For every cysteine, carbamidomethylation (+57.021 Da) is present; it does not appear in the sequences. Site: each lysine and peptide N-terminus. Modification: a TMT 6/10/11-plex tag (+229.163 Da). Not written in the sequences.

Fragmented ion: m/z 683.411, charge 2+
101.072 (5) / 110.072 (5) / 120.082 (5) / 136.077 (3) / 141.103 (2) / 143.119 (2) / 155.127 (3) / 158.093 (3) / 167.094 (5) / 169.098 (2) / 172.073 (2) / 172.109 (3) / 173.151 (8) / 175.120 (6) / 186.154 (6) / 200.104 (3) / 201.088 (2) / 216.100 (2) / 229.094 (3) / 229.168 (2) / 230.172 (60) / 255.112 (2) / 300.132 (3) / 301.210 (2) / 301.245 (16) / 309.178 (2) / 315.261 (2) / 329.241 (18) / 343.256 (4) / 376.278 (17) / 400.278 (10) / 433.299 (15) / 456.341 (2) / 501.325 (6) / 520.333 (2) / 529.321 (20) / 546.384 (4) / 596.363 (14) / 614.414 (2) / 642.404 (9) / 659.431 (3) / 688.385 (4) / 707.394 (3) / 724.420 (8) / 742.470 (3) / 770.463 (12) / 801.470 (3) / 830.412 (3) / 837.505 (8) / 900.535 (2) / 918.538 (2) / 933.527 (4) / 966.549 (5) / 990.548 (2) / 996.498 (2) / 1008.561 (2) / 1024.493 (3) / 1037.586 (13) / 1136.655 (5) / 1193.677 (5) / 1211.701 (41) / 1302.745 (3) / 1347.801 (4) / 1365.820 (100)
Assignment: VAELQYGK
Confidence in the match: 0.99
Competing matches: none found
PTMs: only the fixed ones
Molecular formula: C57[13C]8H106N12[15N]2O17
Intensity explained: 68%
Organism: Cupriavidus necator
Observed mass: 1364.807 Da
What each peak is: y1 = 376.278 | y2 = 433.299 | y3 = 596.363 | y4 = 724.420 | y5 = 837.505 | y6 = 966.549 | y7 = 1037.586 | b1 = 329.241 | b2 = 400.278 | b3 = 529.321 | b4 = 642.404 | b5 = 770.463 | b6 = 933.527 | b7 = 990.548 | y4-NH3 = 707.394 | a1 = 301.245 | a3 = 501.325 | a4 = 614.414 | a5 = 742.470 | precursor = 1365.820 | imm. Q = 101.072 | imm. Y = 136.077 | cleaved tag = 230.172

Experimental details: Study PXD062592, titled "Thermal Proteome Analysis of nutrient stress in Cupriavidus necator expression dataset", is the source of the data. The sample was sourced from Cupriavidus necator H16. The sample: strain: H16; material: cells. Enzymatic digestion was performed using trypsin. Acquired on Q Exactive. Multiply charged fragments may be listed at their singly charged m/z, since the data were charge-deconvoluted.